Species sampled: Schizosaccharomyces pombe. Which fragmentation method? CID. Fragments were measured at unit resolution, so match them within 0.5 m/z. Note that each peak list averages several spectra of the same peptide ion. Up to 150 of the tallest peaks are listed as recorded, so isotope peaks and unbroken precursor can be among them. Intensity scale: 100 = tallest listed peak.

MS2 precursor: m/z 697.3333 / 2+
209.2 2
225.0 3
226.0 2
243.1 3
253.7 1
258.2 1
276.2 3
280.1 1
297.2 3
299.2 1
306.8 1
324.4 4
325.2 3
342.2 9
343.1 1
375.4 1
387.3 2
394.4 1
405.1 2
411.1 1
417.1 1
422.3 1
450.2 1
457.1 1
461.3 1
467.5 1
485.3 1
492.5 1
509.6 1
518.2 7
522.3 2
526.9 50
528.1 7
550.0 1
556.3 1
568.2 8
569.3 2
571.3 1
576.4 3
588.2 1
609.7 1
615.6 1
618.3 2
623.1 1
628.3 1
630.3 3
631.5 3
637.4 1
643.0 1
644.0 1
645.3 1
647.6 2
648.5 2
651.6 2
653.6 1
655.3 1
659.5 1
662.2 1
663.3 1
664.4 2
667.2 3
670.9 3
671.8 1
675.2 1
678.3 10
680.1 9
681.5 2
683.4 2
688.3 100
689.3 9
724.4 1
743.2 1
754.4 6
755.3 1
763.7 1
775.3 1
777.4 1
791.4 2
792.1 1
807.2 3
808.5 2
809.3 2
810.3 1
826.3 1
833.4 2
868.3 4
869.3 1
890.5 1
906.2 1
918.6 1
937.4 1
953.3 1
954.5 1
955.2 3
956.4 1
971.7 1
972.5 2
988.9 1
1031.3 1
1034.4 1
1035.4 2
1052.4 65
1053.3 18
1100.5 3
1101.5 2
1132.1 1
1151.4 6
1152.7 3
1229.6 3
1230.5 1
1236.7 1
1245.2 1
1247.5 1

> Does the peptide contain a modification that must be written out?
No.

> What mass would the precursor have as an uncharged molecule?
By the relation M = (m/z − 1.00728) × 2, M is 1392.652 Da.

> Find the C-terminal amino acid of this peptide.
K = lysine.

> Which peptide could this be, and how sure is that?
QNVPSNSVYEEK (prob. 0.99)

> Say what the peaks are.
b2-H2O at 225.0, b2 at 243.1, y2 at 276.2, b3 at 342.2, y3 at 405.1, y9^2 at 526.9, y4 at 568.2, y4 iso1 at 569.3, y10^2 at 576.4, y5 at 667.2, prec-H2O^2 at 688.3, y6 at 754.4, y6 iso1 at 755.3, b8-H2O at 808.5, y7 at 868.3, y7 iso1 at 869.3, y8 at 955.2, y9 at 1052.4, y9 iso1 at 1053.3, b10-H2O at 1100.5, y10 at 1151.4, b11-H2O at 1229.6

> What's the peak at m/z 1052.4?
mz=1052.4; ion=y9; description=the last 9 residues (PSNSVYEEK), charge 1+